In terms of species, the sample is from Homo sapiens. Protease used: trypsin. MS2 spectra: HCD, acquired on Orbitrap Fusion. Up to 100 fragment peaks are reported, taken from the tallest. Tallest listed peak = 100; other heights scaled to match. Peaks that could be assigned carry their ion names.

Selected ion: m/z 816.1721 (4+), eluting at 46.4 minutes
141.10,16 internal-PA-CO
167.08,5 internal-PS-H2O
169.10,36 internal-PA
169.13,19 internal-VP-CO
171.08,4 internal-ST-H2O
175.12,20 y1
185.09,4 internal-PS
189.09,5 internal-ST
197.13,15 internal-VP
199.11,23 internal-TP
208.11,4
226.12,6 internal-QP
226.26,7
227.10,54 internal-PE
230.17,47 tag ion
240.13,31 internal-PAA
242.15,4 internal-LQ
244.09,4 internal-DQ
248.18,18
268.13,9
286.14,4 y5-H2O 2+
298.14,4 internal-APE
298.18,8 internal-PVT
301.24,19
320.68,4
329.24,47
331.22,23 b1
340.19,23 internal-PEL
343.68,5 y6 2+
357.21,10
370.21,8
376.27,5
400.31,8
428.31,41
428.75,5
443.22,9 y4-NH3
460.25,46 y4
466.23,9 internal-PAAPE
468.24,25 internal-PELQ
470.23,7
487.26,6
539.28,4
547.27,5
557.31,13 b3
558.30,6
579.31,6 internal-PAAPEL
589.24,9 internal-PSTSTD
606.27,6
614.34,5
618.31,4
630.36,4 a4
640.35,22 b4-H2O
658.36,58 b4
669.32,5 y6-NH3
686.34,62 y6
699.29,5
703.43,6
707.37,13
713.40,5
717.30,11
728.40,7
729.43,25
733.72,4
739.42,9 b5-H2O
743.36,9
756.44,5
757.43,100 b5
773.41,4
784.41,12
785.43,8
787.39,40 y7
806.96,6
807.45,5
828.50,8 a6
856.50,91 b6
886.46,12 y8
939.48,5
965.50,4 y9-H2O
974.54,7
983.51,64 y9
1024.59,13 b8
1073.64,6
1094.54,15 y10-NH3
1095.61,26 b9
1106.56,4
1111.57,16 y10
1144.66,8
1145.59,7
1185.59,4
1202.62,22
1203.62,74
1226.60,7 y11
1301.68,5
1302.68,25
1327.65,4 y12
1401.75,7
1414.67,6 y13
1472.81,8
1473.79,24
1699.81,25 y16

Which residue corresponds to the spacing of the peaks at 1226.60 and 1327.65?
Observed 101.05, residue mass 101.05, matched to threonine (T).

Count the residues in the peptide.
It contains 29 residues.

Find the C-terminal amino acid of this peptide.
R = arginine.

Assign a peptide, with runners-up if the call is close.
{"[+229.1629]-TPETVVPAAPELQPSTSTDQPVTPEPTSR": "99%"}

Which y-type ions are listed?
y1, y4, y6, y7, y8, y9, y10, y11, y12, y13 and y16.

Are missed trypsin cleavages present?
No site was missed.